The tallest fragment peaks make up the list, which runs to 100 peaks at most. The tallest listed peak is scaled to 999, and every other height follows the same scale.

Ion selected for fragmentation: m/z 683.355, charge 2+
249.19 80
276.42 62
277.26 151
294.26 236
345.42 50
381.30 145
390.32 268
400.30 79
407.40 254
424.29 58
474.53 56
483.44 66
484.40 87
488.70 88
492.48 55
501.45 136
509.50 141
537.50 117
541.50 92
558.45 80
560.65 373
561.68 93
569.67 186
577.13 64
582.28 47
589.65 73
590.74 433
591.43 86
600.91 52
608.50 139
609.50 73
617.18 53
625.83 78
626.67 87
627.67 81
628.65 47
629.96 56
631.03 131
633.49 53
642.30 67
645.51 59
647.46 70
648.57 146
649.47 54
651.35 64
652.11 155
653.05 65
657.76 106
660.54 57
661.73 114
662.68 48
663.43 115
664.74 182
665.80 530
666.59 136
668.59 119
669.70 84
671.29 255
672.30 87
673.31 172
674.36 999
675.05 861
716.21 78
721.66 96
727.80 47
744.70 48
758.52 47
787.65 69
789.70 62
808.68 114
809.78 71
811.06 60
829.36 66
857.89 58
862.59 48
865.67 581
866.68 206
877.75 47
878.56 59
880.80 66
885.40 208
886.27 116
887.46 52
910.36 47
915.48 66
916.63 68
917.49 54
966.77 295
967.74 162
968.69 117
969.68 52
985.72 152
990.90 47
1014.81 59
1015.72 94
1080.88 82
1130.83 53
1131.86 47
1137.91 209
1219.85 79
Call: DLGNTGSINIYAK, probability 0.99
Modified residues: none; Formula: C59H96N16O21; Monoisotopic mass: 1364.6936 Da; Share of listed intensity explained: 35%; Cleavages seen: 9 of 12; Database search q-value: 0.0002
What each peak is: 381.30 (y3); 400.30 (b4); 483.44 (b5-H2O); 484.40 (b5-NH3); 501.45 (b5); 558.45 (b6); 560.65 (y11-H2O 2+); 569.67 (y11 2+); 591.43 (y5-NH3); 608.50 (y5); 609.50 (y5 isotope); 645.51 (b7); 674.36 (precursor-H2O 2+); 721.66 (y6); 758.52 (b8); 808.68 (y7); 809.78 (y7 isotope); 865.67 (y8); 866.68 (y8 isotope); 966.77 (y9); 985.72 (b10); 1080.88 (y10); 1130.83 (b11-H2O); 1137.91 (y11); 1219.85 (b12)

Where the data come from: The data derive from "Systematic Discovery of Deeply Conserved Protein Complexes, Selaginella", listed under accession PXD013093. The sample comes from Selaginella moellendorffii. Cleaved with trypsin. The instrument was Orbitrap Fusion Lumos. Expect fragment mass errors of up to 0.5 m/z.